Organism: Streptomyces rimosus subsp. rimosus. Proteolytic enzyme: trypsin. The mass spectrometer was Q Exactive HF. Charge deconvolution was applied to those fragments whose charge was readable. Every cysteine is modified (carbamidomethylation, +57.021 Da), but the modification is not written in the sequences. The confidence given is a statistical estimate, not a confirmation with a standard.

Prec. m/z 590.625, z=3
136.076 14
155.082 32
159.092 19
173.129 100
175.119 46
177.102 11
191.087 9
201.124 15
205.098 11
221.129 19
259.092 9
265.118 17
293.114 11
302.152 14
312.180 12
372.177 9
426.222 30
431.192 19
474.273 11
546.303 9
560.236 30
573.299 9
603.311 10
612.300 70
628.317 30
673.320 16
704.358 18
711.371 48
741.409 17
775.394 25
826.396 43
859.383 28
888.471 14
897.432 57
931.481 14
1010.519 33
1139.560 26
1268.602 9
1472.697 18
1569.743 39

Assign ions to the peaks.
175.119 -> y(1); 312.180 -> y(2); 426.222 -> y(3); 612.300 -> y(4); 711.371 -> y(5); 826.396 -> y(6); 897.432 -> y(7); 1010.519 -> y(8); 1139.560 -> y(9); 1268.602 -> y(10); 1472.697 -> y(12); 1569.743 -> y(13); 201.124 -> b(2); 173.129 -> a(2); 155.082 -> internal PG; 177.102 -> internal GF-CO; 205.098 -> internal GF; 259.092 -> internal EE; 302.152 -> internal PGF; 372.177 -> internal EEL; 431.192 -> internal PGFE; 560.236 -> internal PGFEE; 673.320 -> internal PGFEEL; 159.092 -> imm W

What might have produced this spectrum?
SIPGFEELADVWNHR (99%)